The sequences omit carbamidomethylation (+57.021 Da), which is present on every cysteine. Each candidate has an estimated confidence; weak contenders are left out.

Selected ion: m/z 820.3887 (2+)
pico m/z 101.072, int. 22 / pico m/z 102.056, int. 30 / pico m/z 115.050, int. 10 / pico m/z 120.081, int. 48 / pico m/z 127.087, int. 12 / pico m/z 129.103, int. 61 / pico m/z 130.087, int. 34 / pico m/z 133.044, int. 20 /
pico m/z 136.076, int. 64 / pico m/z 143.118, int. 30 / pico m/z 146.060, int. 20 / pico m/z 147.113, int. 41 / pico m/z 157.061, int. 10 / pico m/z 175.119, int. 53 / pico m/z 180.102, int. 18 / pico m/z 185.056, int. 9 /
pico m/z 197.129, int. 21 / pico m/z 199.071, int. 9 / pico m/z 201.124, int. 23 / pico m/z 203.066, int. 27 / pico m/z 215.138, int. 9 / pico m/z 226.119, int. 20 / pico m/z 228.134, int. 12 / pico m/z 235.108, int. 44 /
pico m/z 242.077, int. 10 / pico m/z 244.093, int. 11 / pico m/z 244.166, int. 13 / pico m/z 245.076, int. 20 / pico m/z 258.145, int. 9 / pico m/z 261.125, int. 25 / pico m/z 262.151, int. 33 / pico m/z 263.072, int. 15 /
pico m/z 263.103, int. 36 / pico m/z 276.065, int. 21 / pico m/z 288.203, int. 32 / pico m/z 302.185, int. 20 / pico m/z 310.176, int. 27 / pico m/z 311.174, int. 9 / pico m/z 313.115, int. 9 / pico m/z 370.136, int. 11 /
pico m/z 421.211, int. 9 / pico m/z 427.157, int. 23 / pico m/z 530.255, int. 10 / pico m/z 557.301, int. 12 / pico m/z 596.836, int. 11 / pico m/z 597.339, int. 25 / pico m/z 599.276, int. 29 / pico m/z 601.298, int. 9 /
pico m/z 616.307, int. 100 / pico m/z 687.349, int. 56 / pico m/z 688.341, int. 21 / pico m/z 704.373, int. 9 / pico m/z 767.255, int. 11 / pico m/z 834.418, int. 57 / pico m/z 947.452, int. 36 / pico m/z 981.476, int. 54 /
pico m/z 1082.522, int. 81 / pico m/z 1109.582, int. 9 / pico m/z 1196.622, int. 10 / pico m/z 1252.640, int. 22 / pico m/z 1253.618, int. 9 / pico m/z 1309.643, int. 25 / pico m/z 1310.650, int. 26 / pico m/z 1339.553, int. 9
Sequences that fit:
#1 SN[Deamidated]GAGGLTFFAPQESR, probability 98%
Chemical formula: C71H106N20O25
Calculated mass: 1638.7638 Da
Error: -0.6 ppm
Bond coverage: 10 of 15
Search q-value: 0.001
Precursor neutral mass: 1638.763 Da
Marked peaks: 175.119 y1, 262.151 y2, 616.307 y5, 687.349 y6, 834.418 y7, 981.476 y8, 1082.522 y9, 1252.640 y11, 1309.643 y12, 203.066 b2, 599.276 y5-17, 185.056 b2-18, 242.077 b3-18, 313.115 b4-18, 370.136 b5-18, 427.157 b6-18, 115.050 int. GG, 197.129 int. LT-18, 215.138 int. LT, 226.119 int. PQ, 228.134 int. GGL, 244.093 int. N[Deamidated]GA, 101.072 imm. Q, 102.056 imm. E, 120.081 imm. F, 1310.650 y12 M+1

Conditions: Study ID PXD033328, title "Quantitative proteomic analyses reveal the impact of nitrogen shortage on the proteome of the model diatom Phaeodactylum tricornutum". Organism of origin: Phaeodactylum tricornutum. Sample conditions: strain: Pt1 CCMP2561; material: cells; time: 7 days. Proteolysis: trypsin. MS/MS on Q Exactive HF, fragmentation by HCD.